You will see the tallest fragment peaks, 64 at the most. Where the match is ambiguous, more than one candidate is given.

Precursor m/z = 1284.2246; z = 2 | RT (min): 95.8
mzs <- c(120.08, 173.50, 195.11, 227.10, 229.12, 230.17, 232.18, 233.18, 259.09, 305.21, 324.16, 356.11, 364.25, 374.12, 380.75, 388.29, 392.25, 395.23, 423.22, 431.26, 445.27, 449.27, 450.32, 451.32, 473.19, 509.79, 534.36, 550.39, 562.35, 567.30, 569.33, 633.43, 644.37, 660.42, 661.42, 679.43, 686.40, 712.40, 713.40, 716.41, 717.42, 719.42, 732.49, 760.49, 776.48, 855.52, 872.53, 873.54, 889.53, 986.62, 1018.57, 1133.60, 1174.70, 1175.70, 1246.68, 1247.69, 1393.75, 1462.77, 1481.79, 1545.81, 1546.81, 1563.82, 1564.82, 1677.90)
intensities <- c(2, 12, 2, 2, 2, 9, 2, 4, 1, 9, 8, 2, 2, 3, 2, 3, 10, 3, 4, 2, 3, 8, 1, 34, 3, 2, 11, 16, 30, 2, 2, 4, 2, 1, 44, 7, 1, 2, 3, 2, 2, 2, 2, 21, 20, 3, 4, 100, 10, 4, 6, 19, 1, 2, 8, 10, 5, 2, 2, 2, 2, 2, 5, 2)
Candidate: [TMTpro]-SGLVVEEDLFSTLPPEVK[TMTpro]
ID confidence: 0.99
Not ruled out: none found
Mods: a TMTpro tag on the N-terminus and a TMTpro tag on K18 | Molecular formula: C105[13C]14H193N21[15N]4O36 | Calculated monoisotopic mass: 2566.4391 Da | Error: -1.7 ppm | Organism: Rattus norvegicus | Stretches of unproven order: S11-T12
Labelled peaks: 120.08 -> immonium F, 195.11 -> int(PP), 227.10 -> int(PE), 229.12 -> int(VE), 259.09 -> int(EE), 305.21 -> whole tag, 324.16 -> int(PPE), 356.11 -> int(EED-H2O), 364.25 -> a1, 374.12 -> int(EED), 392.25 -> b1, 423.22 -> int(PPEV), 431.26 -> b2-H2O, 449.27 -> b2, 451.32 -> y1, 473.19 -> int(VEED), 534.36 -> a3, 550.39 -> y2, 562.35 -> b3, 633.43 -> a4, 661.42 -> b4, 679.43 -> y3, 732.49 -> a5, 760.49 -> b5, 776.48 -> y4, 855.52 -> y5-H2O, 873.54 -> y5, 889.53 -> b6, 986.62 -> y6, 1018.57 -> b7, 1133.60 -> b8, 1174.70 -> y8, 1246.68 -> b9, 1247.69 -> b9 isotope, 1393.75 -> b10, 1462.77 -> b11-H2O, 1563.82 -> b12-H2O

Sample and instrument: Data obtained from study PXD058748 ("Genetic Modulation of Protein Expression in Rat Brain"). The material is from Rattus norvegicus. Cleaved with trypsin. MS/MS on Orbitrap Fusion, fragmentation by HCD.